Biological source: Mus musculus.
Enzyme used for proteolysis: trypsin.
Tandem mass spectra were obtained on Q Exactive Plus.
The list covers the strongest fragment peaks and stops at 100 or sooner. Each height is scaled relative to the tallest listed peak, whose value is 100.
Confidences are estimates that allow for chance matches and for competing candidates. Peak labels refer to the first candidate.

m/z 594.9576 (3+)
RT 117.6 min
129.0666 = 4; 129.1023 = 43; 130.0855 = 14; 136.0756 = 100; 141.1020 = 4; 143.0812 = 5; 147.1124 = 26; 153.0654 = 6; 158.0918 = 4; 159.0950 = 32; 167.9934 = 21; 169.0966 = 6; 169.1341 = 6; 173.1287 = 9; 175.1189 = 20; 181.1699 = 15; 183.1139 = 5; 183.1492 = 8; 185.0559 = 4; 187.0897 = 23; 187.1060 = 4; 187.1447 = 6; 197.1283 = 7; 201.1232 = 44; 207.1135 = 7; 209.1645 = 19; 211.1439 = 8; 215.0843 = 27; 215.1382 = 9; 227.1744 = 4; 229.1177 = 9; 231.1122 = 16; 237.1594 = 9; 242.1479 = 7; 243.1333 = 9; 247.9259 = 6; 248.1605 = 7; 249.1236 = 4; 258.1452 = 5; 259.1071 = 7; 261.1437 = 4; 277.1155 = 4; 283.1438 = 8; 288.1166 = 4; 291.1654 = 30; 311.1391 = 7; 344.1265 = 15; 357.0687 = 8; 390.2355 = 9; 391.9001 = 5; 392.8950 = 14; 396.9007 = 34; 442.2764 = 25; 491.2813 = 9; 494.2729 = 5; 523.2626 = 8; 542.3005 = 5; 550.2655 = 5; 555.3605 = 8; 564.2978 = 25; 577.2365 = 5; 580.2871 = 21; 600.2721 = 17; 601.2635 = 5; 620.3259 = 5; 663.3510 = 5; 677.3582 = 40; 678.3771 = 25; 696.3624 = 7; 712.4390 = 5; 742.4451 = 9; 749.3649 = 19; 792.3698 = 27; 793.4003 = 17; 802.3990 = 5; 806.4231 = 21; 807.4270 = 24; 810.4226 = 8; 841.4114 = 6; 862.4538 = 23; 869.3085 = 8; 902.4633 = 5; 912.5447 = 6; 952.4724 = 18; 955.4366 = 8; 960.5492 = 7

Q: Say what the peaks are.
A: y1 +K at 147.11, y3 +SG at 291.17, y4 +V at 390.24, y5 +T at 491.28, y6 +E at 620.33, y8 +DG at 792.37, y9 +Y at 955.44, b2 +EK at 258.15, y1-H2O at 129.10, y1-NH3 at 130.09, y2-NH3 at 187.11, b4-H2O at 550.27, b5-H2O at 663.35, b6-H2O at 810.42, int GET at 288.12, imm. Y at 136.08

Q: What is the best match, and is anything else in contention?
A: EKYFLFYDGETVSGK (almost certain)

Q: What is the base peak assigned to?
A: m/z: 136.0756 | Ion: imm. Y | Description: the immonium ion of tyrosine

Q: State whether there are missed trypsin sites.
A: n = 1; after K2.

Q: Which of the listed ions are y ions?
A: y1, y3, y4, y5, y6, y8 and y9.